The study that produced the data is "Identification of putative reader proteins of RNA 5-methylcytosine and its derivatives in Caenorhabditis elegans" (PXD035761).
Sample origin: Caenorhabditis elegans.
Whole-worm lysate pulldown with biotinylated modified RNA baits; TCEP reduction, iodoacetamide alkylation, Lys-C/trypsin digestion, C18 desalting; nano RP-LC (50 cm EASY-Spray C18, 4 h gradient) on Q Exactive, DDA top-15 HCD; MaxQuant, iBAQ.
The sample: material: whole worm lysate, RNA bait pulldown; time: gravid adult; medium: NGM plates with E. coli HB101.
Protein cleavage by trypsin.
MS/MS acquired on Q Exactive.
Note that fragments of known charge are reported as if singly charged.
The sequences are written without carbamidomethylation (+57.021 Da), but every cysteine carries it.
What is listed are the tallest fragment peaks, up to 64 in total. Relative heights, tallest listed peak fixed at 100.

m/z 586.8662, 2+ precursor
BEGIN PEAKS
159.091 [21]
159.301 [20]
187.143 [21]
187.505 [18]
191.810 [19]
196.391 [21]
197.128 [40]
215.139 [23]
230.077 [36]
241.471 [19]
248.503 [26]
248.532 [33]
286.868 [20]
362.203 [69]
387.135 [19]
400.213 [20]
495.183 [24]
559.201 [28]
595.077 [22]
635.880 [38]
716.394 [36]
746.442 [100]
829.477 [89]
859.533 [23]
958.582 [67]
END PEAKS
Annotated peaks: 187.143 = a2, 197.128 = b2-H2O, 215.139 = b2, 362.203 = y3, 746.442 = y7, 859.533 = y8, 958.582 = y9
Sequence: ITVLSALLSQK
Match confidence: probable
Modifications: none
Molecular formula: C53H97N13O16
Calculated mass: 1171.7176 Da
Mass error: +0.2 ppm
Backbone bonds with an ion: 4 of 10
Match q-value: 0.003
Observed mass: 1171.718 Da